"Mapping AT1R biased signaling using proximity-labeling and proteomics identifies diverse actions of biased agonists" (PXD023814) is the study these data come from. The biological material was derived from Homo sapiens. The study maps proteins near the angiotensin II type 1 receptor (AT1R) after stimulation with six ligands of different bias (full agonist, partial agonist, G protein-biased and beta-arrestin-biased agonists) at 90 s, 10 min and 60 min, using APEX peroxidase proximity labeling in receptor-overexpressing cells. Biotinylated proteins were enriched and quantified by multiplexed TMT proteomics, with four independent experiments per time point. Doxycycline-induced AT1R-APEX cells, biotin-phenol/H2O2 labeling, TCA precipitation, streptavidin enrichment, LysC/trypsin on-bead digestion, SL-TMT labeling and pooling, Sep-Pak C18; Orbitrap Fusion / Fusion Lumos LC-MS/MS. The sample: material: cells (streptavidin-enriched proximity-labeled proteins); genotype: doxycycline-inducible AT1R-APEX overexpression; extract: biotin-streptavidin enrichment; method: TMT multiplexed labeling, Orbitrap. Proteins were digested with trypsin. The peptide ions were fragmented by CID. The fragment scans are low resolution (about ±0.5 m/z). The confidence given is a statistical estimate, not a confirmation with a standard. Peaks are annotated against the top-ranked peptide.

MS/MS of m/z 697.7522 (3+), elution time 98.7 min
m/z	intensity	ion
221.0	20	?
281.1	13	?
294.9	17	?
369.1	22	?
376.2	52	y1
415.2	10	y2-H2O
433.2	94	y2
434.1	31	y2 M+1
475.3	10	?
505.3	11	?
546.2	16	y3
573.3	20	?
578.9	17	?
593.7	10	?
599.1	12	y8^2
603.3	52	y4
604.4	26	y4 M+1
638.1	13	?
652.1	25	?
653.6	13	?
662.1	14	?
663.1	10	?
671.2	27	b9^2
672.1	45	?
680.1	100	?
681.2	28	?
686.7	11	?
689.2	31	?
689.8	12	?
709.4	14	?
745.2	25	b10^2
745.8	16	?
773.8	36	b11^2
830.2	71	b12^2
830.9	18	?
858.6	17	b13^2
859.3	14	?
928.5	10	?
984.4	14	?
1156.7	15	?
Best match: (+229.16)-IIDPLNLFWFGIGK(+229.16)
How sure: 90%
PTMs: a TMT 6/10/11-plex tag on the N-terminus and a TMT 6/10/11-plex tag on K14
Chemical formula: C98[13C]8H161N19[15N]2O22
Mass error: +0.6 ppm
Bonds covered: 6 of 13
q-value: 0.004
Protein: Prominin-1 (PROM1, O43490)
Location: 787-800
Taxon: Homo sapiens
Specificity: one end was not made by the enzyme
Residues whose order the peaks leave open: I1-N6, L7-W9